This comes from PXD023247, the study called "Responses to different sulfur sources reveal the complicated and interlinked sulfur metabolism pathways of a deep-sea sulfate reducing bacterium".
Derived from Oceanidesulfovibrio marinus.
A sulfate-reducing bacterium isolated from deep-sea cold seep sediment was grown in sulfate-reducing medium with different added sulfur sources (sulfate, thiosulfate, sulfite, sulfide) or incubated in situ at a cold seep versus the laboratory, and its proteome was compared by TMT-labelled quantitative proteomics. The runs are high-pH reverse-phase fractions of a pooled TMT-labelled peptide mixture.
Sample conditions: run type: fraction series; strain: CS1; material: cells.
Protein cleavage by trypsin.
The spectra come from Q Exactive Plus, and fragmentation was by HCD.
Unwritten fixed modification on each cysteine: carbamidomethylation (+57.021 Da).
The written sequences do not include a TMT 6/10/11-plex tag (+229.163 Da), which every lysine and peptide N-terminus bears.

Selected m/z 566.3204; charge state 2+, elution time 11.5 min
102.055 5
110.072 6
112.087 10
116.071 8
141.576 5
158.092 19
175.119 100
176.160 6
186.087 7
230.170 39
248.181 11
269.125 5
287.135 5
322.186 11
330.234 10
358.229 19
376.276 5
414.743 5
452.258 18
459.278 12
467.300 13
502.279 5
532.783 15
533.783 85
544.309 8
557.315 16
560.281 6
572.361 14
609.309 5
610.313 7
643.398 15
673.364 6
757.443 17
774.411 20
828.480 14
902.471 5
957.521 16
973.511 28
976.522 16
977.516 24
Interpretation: QTLANAER
P(correct): 99%
Modified residues: only the fixed ones | Chemical formula: C44[13C]4H83N14[15N]O16 | Precursor mass error: +1.4 ppm | Share of listed intensity explained: 55% | Backbone bonds with an ion: 7 of 7 | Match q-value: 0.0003 | Organism: Oceanidesulfovibrio marinus | Order not shown by the fragments: none
Labelled peaks: imm(E) (102.055), imm(R-NH3) (112.087), y1-NH3 (158.092), y1 (175.119), int. AN (186.087), tag ion (230.170), y2-NH3 (287.135), a1 (330.234), b1 (358.229), b2 (459.278), p-H2O++ (557.315), y5 (560.281), b3 (572.361), b4 (643.398), y6 (673.364), b5 (757.443), y7 (774.411), b6 (828.480), b7 (957.521)